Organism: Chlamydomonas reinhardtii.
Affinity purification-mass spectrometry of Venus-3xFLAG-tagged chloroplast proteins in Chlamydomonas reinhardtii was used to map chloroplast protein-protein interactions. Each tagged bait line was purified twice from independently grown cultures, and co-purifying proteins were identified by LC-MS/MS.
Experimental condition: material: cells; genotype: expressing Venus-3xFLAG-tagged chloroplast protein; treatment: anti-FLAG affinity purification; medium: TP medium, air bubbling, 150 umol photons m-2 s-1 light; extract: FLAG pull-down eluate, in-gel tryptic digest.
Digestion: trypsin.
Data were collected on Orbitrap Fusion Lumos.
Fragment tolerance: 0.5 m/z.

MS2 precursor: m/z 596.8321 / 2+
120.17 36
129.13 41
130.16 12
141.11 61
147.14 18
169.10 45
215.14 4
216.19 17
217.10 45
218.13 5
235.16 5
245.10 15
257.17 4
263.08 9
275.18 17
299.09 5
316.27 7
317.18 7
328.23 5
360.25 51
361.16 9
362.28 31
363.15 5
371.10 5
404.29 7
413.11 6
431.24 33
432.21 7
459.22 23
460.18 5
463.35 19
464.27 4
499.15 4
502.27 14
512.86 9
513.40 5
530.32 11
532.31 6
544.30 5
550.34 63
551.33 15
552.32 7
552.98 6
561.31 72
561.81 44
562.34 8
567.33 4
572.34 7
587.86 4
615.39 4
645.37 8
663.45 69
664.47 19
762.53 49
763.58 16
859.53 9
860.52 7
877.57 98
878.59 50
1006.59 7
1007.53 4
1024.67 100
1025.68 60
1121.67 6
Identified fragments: {"y1 +K": 147.14, "y2 +K": 275.18, "y3 +S": 362.28, "y4 +T": 463.35, "y5 +S": 550.34, "y6 +L": 663.45, "y7 +V": 762.53, "y8 +D": 877.57, "y9 +F": 1024.67, "y9^2+": 512.86, "y10 +P": 1121.67, "y10^2+": 561.31, "b2 +AP": 169.10, "b3 +F": 316.27, "b4 +D": 431.24, "b5 +V": 530.32, "y1-H2O": 129.13, "y2-H2O": 257.17, "y5-H2O": 532.31, "y6-H2O": 645.37, "y8-H2O": 859.53, "y9-H2O": 1006.59, "b4-H2O": 413.11, "a2": 141.11, "a5": 502.27, "a6": 615.39, "parent-H2O^2+": 587.86, "imm F": 120.17, "y3 isotope": 363.15, "b4 isotope": 432.21, "y4 isotope": 464.27, "y5 isotope": 551.33, "y6 isotope": 664.47, "y7 isotope": 763.58, "y8 isotope": 878.59, "y9 isotope": 1025.68}
Suggested sequence: APFDVLSTSKK
ID confidence: 99%
Formula: C54H89N13O17
Calculated monoisotopic mass: 1191.6499 Da
Mass error: -0.2 ppm
Share of listed intensity explained: 75%
Bonds covered: 10 of 10
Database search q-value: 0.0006
Protein: Small ribosomal subunit protein uS9c (rps9, O20029)
Species: Chlamydomonas reinhardtii
Residues whose order the peaks leave open: none